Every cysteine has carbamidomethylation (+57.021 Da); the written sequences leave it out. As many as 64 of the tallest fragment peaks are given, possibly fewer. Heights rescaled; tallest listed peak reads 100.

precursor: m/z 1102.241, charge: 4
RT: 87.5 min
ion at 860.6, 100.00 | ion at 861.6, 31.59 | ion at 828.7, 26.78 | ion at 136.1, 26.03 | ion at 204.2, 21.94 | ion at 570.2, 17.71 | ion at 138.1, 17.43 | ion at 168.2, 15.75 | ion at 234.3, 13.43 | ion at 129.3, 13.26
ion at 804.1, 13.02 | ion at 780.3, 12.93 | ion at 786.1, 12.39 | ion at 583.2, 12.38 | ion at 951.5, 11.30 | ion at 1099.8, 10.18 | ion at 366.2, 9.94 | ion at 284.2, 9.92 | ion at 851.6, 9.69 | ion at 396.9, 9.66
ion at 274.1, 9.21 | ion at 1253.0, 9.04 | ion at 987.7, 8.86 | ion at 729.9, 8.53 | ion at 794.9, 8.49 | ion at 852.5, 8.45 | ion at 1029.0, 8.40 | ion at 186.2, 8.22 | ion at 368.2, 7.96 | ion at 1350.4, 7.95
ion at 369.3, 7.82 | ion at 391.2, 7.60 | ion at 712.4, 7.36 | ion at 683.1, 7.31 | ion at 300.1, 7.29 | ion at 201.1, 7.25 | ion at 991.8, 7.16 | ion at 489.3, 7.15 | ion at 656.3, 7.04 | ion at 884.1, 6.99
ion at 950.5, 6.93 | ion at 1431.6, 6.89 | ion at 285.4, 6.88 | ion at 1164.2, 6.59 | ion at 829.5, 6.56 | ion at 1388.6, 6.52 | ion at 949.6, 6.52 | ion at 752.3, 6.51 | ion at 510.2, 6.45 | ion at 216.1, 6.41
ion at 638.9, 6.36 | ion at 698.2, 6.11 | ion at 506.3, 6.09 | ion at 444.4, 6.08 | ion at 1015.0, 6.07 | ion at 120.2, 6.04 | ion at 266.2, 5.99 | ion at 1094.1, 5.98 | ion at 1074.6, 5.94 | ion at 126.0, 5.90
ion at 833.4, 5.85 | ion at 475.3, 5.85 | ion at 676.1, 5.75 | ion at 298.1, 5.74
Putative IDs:
* GFYPSDIAVEWESSGQPENNYNTTPPM[Oxidation]LDSDGSFFLYSK, probability 90%
Chemical formula: C198H277N45O68S; Share of listed intensity explained: 32%; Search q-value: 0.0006; Measured neutral mass: 4404.935 Da; Order not shown by the fragments: G1-Y3, P4-I7, E10-N20, Y21-T24, P25-F35, S38-K39
Annotation: y15^2 860.6 | immonium Y 136.1 | y2 234.3 | b7 780.3 | y19^2 1099.8 | b8 851.6 | y3 396.9 | b3 368.2 | b9 950.5 | a7 752.3 | y4 510.2 | y2-H2O 216.1 | immonium F 120.2 | b8-H2O 833.4

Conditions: The sample was prepared from Homo sapiens. Conditions of this sample: material: cerebrospinal fluid; time: first demyelinating attack. Digest: trypsin. The spectra were recorded on Orbitrap Fusion. Expect fragment mass errors of up to 0.5 m/z.